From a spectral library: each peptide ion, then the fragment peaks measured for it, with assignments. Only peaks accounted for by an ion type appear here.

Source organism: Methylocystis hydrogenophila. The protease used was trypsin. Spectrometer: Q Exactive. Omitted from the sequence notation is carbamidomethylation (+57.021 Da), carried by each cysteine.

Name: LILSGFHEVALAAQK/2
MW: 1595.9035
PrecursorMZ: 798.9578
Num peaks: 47
120.081 10 imm. F
129.102 29 y1-H2O
130.086 13 y1-NH3
147.113 29 y1
199.181 93 a2
200.104 8 internal-AQ
201.124 5 internal-LS
227.176 85 b2
257.161 15 y2-H2O
258.145 37 y2-NH3
275.172 23 y2
340.261 13 b3
346.209 31 y3
371.230 6 internal-ILSG
405.214 5 internal-LSGF
417.246 28 y4
483.772 18 y9^2
530.329 15 y5
534.297 8 b10^2
557.306 6 y10^2
585.817 15 y11^2
590.839 6 b11^2
601.366 22 y6
629.333 49 y12^2
676.865 9 y13-H2O^2
677.368 11 y13-NH3^2
685.875 100 y13^2
700.438 15 y7
740.449 7 a7
742.419 23 y14^2
768.439 13 b7
789.954 12 prec-H2O^2
790.451 18 prec-NH3^2
829.478 30 y8
897.481 18 b8
966.539 43 y9
996.552 21 b9
1067.591 37 b10
1096.582 9 y10-NH3
1113.595 13 y10
1170.627 25 y11
1180.674 24 b11
1251.713 24 b12
1257.660 49 y12
1322.752 24 b13
1370.747 33 y13
1450.819 7 b14
P(correct): 0.99

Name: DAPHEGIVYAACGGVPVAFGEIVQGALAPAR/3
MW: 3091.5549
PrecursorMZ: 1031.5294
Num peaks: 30
268.166 24 internal-PVA
275.081 11 internal-CGG
300.155 4 internal-EGI
326.182 5 y3-NH3
343.209 51 y3
414.246 35 y4
527.256 14 b10^2
527.332 13 y5
562.773 4 b11^2
598.369 10 y6
601.303 17 internal-PVAFGE
655.390 37 y7
699.810 12 b14^2
720.337 14 b7
766.420 4 y8-NH3
783.449 36 y8
798.449 22 y16^2
819.401 29 b8
882.517 45 y9
982.469 14 b9
995.610 16 y10
1053.507 20 b10
1181.670 50 y12
1284.562 9 b12
1328.732 36 y13
1398.620 27 b14
1469.695 12 a15
1497.680 73 b15
1595.891 100 y16
1764.854 5 b18
P(correct): 0.99

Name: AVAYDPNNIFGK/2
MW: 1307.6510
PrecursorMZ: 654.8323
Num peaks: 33
120.081 5 imm. F
129.102 6 y1-H2O
130.086 3 y1-NH3
136.076 23 imm. Y
143.118 100 a2
147.113 5 y1
171.113 87 b2
186.124 2 y2-H2O
204.134 12 y2
207.113 29 internal-AY-CO
212.103 3 internal-PN
228.134 2 internal-NI
235.107 11 internal-AY
242.150 35 b3
251.102 3 internal-YD-CO
279.098 8 internal-YD
326.146 9 internal-PNN
350.135 15 internal-AYD
351.203 16 y3
395.216 12 y7^2
439.230 11 internal-PNNI
441.171 4 internal-DPNN
452.729 2 y8^2
464.287 4 y4
578.331 4 y5
586.298 4 internal-PNNIF
692.370 4 y6
772.404 5 y7-NH3
789.426 82 y7
887.433 2 y8-NH3
904.452 30 y8
1067.515 20 y9
1138.552 28 y10
P(correct): 0.99